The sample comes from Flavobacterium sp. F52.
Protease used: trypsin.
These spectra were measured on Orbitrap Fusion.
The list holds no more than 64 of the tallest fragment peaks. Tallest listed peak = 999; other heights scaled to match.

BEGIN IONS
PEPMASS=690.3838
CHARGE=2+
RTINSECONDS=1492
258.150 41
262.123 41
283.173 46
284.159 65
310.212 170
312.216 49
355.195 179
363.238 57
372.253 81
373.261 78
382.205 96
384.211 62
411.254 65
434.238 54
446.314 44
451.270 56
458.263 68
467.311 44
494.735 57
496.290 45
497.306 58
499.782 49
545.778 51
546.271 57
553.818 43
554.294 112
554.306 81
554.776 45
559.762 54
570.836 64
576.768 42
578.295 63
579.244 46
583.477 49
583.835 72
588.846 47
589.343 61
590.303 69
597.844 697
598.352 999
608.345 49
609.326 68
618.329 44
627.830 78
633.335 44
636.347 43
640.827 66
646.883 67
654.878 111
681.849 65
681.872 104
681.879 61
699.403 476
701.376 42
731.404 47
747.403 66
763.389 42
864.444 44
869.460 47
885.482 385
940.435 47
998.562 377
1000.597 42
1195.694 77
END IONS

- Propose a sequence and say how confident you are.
  ANPVLWTPEKPK
Probability: 0.99
Runners-up: none in contention

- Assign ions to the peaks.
  int(PVL)	310.212
int(PEK)	355.195
y3	372.253
b4	382.205
y7-H2O^2+	434.238
int(PVLW)	496.290
y8^2+	499.782
y10-H2O^2+	588.846
y10-NH3^2+	589.343
y10^2+	597.844
y5	598.352
y11^2+	654.878
precursor-NH3^2+	681.872
y6	699.403
y7	885.482
y8	998.562

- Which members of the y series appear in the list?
  y3, y5, y6, y7, y8, y10 and y11.

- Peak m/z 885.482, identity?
  The ion y7 accounts for m/z 885.482: the last 7 residues (WTPEKPK), charge 1+.

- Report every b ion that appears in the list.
  b4.